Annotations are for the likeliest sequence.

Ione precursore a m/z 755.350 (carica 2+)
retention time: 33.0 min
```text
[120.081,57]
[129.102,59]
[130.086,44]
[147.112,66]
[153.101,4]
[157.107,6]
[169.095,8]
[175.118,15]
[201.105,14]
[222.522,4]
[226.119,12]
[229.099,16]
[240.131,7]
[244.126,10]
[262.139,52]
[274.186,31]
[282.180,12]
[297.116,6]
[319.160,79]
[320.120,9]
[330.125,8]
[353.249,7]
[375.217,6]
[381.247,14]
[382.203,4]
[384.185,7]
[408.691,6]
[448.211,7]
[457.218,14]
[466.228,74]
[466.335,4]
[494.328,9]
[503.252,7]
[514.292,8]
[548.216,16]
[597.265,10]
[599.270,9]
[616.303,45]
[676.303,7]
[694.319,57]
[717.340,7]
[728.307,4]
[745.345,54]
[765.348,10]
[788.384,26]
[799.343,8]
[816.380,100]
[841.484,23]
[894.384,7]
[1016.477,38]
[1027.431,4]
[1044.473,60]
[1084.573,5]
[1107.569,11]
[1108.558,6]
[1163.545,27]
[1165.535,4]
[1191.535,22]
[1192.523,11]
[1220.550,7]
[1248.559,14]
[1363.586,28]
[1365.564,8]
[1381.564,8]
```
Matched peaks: 147.112 is y1 +K; 262.139 is y2 +D; 319.160 is y3 +G; 466.228 is y4 +F; 597.265 is y5 +M; 694.319 is y6 +P; 765.348 is y7 +A; 616.303 is b6; 745.345 is b7 +E; 816.380 is b8 +A; 408.691 is b8^2+; 457.218 is b9^2+ +P; 1044.473 is b10 +M; 1191.535 is b11 +F; 1248.559 is b12 +G; 1363.586 is b13 +D; 129.102 is y1-H2O; 130.086 is y1-NH3; 244.126 is y2-H2O; 448.211 is y4-H2O; 676.303 is y6-H2O; 599.270 is b6-NH3; 788.384 is a8; 1016.477 is a10; 1163.545 is a11; 169.095 is AP internal; 201.105 is PM-CO internal; 229.099 is PM internal; 320.120 is FGD internal; 548.216 is PMFGD internal; 120.081 is imm(F)
Candidate peptides: {"RVGTSDEAPMFGDK": "99%"}
Mods: none
Molecular formula: C63H100N18O23S
Theoretical neutral mass: 1508.6929 Da
Matched intensity: 78%
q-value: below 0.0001
Species: Mus musculus
Precursor neutral mass: 1508.685 Da

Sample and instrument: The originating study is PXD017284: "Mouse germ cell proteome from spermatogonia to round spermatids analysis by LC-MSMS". This sample is of Mus musculus origin. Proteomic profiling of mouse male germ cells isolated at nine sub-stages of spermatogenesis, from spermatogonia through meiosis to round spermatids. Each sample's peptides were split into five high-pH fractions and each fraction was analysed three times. Sample conditions: material: male germ cells; fraction: fraction 1. Cleaved with trypsin. Spectra were recorded on Q Exactive HF using HCD fragmentation.